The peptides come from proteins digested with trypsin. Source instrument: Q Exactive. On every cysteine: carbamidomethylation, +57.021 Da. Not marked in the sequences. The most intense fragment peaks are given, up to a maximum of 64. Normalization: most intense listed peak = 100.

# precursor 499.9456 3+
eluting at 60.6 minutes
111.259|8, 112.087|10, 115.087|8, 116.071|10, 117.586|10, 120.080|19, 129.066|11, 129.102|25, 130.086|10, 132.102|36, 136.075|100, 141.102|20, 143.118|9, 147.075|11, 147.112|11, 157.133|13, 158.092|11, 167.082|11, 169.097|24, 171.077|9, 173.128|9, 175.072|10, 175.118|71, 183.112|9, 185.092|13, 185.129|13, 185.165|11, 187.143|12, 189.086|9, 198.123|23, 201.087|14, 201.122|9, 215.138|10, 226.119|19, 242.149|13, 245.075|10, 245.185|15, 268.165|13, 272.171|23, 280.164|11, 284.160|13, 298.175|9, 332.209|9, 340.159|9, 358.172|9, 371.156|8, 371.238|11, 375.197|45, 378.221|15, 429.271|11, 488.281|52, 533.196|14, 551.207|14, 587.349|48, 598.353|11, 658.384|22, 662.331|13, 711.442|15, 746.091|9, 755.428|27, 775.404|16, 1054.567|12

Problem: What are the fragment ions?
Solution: y1 +R 175.118 | y3 +AE 375.197 | y4 +I 488.281 | y5 +V 587.349 | y6 +A 658.384 | y7++ +P 378.221 | b2 +ST 189.086 | y1-NH3 158.092 | y3-NH3 358.172 | b2-H2O 171.077 | b3-H2O 284.160 | internal-PAV 268.165 | imm(R-NH3) 112.087

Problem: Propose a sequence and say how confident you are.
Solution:
1) STLQIAEPAVIAER [0.99]

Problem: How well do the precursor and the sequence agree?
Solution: Theoretical m/z 499.9472; mass error -3.3 ppm.

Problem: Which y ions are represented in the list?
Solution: y1, y3, y4, y5, y6 and y7.

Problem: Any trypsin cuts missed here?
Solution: It has none.

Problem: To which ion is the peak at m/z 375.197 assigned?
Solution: What appears at m/z 375.197 is y3, namely the last 3 residues (AER), charge 1+.